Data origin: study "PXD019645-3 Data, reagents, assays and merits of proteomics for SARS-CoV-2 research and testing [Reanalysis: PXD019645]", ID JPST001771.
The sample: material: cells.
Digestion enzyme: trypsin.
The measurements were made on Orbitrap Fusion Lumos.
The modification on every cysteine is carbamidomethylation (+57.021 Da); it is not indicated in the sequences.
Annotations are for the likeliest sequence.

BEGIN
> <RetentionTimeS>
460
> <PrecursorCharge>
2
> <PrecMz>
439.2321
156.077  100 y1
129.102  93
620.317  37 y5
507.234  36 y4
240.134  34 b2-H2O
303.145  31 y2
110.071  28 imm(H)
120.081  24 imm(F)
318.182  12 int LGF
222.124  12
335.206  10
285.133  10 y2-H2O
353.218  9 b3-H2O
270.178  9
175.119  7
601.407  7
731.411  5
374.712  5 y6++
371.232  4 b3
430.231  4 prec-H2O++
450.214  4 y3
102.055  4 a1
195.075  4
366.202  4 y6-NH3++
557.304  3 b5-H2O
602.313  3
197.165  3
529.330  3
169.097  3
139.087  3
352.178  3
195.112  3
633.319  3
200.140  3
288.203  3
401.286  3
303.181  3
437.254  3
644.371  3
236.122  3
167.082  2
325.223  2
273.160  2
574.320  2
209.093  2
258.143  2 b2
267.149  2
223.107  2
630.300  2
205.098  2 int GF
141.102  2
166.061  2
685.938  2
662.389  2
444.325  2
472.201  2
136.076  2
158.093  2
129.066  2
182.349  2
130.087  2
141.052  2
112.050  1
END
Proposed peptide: EKLGFFH
Conf.: near certain
Other candidates: none close
Modified residues: none | Formula: C43H60N10O10 | Monoisotopic mass: 876.4494 Da | Intensity explained: 60% | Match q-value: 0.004 | Measured neutral mass: 876.450 Da | Stretches of unproven order: none